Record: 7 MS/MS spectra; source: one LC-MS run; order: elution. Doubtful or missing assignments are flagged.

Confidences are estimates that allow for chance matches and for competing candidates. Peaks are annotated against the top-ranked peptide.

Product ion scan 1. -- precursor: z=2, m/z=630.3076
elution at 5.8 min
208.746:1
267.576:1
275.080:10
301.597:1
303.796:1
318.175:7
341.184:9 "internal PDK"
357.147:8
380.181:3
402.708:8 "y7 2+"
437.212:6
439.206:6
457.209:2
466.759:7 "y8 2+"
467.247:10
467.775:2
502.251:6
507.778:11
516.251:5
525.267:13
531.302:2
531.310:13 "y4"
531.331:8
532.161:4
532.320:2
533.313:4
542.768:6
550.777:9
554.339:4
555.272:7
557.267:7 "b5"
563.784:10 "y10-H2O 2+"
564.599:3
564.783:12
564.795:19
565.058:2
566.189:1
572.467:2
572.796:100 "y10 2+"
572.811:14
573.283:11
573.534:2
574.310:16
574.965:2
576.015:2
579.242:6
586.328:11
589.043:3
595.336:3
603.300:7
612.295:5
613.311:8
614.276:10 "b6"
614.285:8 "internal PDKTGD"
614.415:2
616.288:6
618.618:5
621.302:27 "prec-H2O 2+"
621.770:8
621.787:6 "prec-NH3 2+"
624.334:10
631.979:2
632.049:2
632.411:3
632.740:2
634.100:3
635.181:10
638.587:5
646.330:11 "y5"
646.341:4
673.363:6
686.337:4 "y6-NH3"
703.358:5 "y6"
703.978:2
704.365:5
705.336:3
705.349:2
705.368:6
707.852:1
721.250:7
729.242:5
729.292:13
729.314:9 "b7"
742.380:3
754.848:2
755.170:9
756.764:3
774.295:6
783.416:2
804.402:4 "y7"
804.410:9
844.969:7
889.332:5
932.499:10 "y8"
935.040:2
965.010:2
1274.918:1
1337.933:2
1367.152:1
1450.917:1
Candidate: DPDKTGDKPRM (99%)
Formula: C51H86N16O19S
Observed mass: 1258.601 Da
Stretches of unproven order: P2-D3, K8-M11

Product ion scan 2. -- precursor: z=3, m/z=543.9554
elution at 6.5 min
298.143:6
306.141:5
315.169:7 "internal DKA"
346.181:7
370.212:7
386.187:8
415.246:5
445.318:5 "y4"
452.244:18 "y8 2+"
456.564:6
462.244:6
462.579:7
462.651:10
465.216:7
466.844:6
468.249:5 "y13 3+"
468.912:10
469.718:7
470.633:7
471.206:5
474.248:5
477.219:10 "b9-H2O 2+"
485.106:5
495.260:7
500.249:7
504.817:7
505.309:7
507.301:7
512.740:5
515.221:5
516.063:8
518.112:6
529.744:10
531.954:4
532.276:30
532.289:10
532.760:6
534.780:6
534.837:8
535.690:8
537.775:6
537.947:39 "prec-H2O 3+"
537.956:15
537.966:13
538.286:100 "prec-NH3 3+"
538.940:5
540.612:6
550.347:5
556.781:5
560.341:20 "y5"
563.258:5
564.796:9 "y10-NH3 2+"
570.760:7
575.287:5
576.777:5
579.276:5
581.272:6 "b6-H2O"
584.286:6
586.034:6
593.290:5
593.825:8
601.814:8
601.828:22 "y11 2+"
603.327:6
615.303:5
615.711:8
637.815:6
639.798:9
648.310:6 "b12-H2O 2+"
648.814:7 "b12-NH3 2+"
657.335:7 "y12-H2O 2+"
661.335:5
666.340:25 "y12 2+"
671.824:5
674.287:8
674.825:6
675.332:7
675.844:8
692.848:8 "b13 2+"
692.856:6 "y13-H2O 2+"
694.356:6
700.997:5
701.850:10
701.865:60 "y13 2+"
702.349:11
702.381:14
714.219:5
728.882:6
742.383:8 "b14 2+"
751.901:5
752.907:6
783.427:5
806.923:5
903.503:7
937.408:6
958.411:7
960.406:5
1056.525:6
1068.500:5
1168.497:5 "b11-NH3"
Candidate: QVAEGNKEDVDKAVK (99%)
Formula: C68H116N20O26
Observed mass: 1628.844 Da
Stretches of unproven order: Q1-V2, G5-K7, E8-V10, K12-A13

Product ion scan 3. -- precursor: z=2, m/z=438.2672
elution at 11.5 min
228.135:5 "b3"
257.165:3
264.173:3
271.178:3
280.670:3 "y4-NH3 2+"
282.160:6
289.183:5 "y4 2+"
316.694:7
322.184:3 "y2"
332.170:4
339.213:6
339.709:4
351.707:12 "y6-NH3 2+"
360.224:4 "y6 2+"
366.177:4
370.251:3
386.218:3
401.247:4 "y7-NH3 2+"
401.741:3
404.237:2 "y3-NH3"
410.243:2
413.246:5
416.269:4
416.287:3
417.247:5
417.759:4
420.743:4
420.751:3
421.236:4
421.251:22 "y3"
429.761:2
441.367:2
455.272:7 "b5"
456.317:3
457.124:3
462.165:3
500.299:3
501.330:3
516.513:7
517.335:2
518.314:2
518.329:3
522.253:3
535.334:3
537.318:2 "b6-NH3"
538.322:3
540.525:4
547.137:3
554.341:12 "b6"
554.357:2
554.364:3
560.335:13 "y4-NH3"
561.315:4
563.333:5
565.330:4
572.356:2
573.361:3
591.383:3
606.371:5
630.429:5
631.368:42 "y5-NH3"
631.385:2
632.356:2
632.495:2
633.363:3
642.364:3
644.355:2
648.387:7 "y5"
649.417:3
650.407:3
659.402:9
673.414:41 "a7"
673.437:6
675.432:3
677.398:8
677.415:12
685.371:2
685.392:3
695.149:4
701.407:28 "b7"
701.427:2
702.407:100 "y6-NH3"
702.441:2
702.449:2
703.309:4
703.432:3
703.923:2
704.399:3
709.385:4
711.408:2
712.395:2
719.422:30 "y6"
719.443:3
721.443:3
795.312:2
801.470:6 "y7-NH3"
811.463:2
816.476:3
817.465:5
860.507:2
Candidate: GVAARVFR (99%)
Formula: C39H66N14O9
Observed mass: 874.520 Da
Stretches of unproven order: G1-V2

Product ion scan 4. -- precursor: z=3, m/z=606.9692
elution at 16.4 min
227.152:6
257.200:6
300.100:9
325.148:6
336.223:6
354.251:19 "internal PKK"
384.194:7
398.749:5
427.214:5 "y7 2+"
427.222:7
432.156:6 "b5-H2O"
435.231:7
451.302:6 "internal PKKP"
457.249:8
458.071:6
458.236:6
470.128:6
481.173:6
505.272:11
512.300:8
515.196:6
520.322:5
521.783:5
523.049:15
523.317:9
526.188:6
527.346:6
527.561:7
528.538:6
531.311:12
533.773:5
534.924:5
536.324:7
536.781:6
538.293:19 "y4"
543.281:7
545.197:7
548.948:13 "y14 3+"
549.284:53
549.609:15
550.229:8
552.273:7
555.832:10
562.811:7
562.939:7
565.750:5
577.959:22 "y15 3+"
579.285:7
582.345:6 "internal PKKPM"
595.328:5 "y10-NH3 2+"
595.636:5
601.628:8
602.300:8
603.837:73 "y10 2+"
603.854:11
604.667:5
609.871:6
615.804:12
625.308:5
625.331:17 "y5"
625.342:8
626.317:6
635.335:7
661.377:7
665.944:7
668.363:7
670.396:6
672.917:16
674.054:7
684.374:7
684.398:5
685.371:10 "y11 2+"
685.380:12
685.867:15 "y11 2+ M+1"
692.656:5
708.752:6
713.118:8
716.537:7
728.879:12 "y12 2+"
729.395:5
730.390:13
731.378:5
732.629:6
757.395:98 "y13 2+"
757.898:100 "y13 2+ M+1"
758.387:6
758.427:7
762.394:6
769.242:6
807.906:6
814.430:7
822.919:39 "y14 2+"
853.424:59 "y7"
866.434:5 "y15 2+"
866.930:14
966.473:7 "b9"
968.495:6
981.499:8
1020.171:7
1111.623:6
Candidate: SSMGSYPKKPMSSYLR (99%)
Formula: C79H127N21O24S2
Observed mass: 1817.886 Da
Stretches of unproven order: P7-K9, P10-M11, S13-R16

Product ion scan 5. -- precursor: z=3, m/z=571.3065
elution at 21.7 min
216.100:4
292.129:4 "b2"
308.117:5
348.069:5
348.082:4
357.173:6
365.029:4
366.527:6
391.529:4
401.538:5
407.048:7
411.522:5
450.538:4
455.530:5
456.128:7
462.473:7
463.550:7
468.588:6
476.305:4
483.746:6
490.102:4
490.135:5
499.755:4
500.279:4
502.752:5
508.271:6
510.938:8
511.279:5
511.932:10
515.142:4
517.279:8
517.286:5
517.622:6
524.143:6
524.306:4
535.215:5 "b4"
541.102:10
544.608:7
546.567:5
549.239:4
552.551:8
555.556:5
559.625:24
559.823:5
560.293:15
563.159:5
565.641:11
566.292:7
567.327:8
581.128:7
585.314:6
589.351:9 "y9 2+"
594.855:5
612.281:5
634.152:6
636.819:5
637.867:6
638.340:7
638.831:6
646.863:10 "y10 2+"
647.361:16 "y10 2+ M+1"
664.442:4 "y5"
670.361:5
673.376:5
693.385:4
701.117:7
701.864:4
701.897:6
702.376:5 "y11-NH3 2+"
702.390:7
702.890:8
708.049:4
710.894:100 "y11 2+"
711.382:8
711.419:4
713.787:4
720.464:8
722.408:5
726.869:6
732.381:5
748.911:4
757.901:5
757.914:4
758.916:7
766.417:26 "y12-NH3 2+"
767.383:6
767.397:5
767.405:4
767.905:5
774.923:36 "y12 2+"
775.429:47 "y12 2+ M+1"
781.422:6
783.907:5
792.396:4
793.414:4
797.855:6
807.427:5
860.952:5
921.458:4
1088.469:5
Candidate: YQQDLDRELYKLK (99%)
Formula: C77H122N20O24
Observed mass: 1710.898 Da
Stretches of unproven order: L5-E8, L9-K13

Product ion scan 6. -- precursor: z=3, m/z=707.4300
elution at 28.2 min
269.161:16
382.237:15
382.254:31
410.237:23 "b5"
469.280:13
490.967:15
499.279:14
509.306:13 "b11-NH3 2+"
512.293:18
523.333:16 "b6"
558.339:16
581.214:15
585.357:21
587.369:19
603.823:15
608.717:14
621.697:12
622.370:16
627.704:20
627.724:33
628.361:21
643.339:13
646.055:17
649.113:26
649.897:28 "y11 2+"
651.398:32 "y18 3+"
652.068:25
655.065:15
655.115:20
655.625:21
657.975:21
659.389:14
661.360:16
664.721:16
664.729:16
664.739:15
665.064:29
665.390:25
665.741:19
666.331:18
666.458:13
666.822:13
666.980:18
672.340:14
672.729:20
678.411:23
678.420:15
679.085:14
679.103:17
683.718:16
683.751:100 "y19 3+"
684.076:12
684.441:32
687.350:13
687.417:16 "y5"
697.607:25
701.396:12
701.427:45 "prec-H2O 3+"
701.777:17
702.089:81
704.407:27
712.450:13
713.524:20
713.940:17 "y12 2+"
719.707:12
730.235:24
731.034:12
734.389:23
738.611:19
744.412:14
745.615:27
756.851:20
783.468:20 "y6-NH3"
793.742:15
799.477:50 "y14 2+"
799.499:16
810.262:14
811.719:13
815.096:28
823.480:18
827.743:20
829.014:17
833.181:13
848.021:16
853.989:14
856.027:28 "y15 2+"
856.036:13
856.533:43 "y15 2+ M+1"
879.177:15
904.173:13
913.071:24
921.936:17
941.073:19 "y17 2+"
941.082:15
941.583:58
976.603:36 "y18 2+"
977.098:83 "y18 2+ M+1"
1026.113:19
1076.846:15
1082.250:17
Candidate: APAGILNGKLVSAQIRDRLK (90%)
Formula: C93H166N30O26
Observed mass: 2119.268 Da
Stretches of unproven order: G4-I5, N7-G8, L10-I15, R16-K20

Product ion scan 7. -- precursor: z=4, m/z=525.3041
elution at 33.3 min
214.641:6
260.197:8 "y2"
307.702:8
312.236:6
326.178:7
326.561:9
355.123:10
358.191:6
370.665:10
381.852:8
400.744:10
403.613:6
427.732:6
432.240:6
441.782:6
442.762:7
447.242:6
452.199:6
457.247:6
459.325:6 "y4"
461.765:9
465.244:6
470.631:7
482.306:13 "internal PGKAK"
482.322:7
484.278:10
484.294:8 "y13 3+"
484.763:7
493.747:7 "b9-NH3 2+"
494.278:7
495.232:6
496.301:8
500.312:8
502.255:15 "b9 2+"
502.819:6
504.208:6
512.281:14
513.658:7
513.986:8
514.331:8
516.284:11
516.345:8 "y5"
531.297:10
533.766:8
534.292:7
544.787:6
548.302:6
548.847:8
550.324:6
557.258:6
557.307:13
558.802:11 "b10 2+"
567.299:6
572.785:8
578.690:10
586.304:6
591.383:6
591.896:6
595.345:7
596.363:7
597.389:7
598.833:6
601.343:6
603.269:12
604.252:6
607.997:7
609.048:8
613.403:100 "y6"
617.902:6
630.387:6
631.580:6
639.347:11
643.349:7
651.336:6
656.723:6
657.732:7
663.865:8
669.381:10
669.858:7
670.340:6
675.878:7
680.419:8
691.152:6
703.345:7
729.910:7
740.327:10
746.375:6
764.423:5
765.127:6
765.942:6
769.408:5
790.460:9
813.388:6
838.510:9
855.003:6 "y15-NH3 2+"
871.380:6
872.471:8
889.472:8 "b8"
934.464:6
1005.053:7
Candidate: MGLAM[Oxidation]KLQNLQLQPGKAKL (75%); M[Oxidation]GLAMKLQNLQLQPGKAKL (15%)
Observed mass: 2097.187 Da

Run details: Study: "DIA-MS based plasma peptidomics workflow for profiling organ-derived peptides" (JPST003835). Sample: Mus musculus. Conditions of this sample: material: liver; extract: endogenous peptide extract. These are peptides measured without any protease digest. Spectra from timsTOF HT.